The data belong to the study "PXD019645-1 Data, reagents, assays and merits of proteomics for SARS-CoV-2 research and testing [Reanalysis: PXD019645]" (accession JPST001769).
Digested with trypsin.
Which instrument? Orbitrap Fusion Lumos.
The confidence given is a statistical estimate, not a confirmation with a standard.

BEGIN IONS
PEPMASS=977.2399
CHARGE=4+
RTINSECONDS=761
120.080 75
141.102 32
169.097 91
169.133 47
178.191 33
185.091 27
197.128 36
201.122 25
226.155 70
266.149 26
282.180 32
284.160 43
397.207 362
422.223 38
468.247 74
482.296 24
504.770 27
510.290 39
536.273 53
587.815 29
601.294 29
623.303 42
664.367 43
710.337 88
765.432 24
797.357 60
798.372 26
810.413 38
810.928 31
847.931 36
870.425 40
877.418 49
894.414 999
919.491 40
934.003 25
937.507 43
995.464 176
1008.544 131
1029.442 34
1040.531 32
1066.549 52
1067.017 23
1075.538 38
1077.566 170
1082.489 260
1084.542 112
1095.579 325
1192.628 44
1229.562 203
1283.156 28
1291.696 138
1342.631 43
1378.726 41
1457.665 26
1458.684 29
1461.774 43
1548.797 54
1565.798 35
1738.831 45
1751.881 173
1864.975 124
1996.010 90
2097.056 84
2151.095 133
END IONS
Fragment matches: F immonium = 120.080; internal-AP-CO = 141.102; internal-AP = 169.097; internal-PV-CO = 169.133; internal-SP = 185.091; internal-PV = 197.128; internal-SL = 201.122; b2 = 226.155; internal-SPV-H2O = 266.149; internal-PAI = 282.180; internal-SPV = 284.160; internal-PAID = 397.207; y4 = 422.223; b10++ = 504.770; internal-PAIDI = 510.290; y5 = 536.273; b12-H2O++ = 587.815; y6 = 623.303; b6 = 664.367; y7 = 710.337; b7 = 765.432; y8 = 797.357; b17-H2O++ = 810.413; b17-NH3++ = 810.928; b18++ = 847.931; y9 = 894.414; b9-H2O = 919.491; b9 = 937.507; y10 = 995.464; b10 = 1008.544; b22-NH3++ = 1040.531; b23-H2O++ = 1075.538; b11-H2O = 1077.566; y11 = 1082.489; b23++ = 1084.542; b11 = 1095.579; b12 = 1192.628; y12 = 1229.562; b13 = 1291.696; y13 = 1342.631; b14 = 1378.726; y14 = 1457.665; b15-H2O = 1461.774; b16-H2O = 1548.797; y17 = 1738.831; b19 = 1751.881; b20 = 1864.975; b21 = 1996.010; b22 = 2097.056; b23-NH3 = 2151.095
Possible identities:
#1 KPHTSLTTAASPVSTSAGGIMTAPAIDIFSTPSSSNSTSK (confident)
Precursor mass error: -1.5 ppm
Matched intensity: 91%
Cleavages seen: 26 of 39
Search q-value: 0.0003
Neutral mass: 3904.930 Da
Stretches of unproven order: K1-P2, H3-L6, T8-A9, T15-G18, P24-I26, S37-K40